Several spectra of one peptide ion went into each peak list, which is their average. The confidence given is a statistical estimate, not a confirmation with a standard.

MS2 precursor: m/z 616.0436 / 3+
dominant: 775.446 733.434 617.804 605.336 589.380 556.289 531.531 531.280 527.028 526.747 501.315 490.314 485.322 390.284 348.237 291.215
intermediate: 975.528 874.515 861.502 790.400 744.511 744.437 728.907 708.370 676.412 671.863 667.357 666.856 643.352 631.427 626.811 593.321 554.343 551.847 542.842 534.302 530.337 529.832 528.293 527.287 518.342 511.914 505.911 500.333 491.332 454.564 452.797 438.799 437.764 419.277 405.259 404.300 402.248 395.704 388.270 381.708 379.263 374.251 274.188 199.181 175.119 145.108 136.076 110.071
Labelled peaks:
291.22 → y1 +K[+144.1021]
405.26 → y2 +N
534.30 → y3 +E
744.44 → y5 +PI
485.32 → b3 +[+144.1021]-LLN
379.26 → b4^2+ +K[+144.1021]
452.80 → b5^2+ +F
551.85 → b7^2+ +PT
274.19 → y1-NH3
542.84 → b7-H2O^2+
500.33 → int(LNK[+144.1021])
145.11 → tag ion
Match: [+144.1021]-LLNK[+144.1021]FPTPIENK[+144.1021]
Confidence in the match: very high
Mods: an iTRAQ 4-plex tag on the N-terminus, an iTRAQ 4-plex tag on K4 and an iTRAQ 4-plex tag on K12 | Calculated monoisotopic mass: 1845.1089 Da | Explained intensity: 21% | Bond coverage: 7 of 11

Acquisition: The sample analysed here came from Plasmodium falciparum. The method of fragmentation was HCD.